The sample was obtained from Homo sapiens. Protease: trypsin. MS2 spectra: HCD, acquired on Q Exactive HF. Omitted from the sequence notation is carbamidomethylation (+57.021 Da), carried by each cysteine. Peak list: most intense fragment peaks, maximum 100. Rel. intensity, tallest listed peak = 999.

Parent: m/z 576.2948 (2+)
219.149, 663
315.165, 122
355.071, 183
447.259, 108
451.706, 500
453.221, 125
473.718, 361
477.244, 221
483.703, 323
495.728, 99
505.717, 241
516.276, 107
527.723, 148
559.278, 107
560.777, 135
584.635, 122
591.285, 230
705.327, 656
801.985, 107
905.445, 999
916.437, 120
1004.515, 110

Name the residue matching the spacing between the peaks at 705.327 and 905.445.
Between the peaks lies a gap of 200.118, matching lysine (K) with lactylation, for which the residue mass is 200.116.

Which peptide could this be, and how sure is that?
FVK(lac)NNSSQR (highly likely, 90%)

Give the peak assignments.
477.244 y4, 591.285 y5, 705.327 y6, 905.445 y7, 453.221 y7²⁺, 1004.515 y8, 447.259 b3, 219.149 a2, 315.165 internal K(lac)N

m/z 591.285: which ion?
m/z 591.285 is assigned as y5, that is, the last 5 residues (NSSQR), charge 1+.

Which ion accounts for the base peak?
The signal at m/z 905.445 corresponds to y7, namely the last 7 residues (KNNSSQR), charge 1+.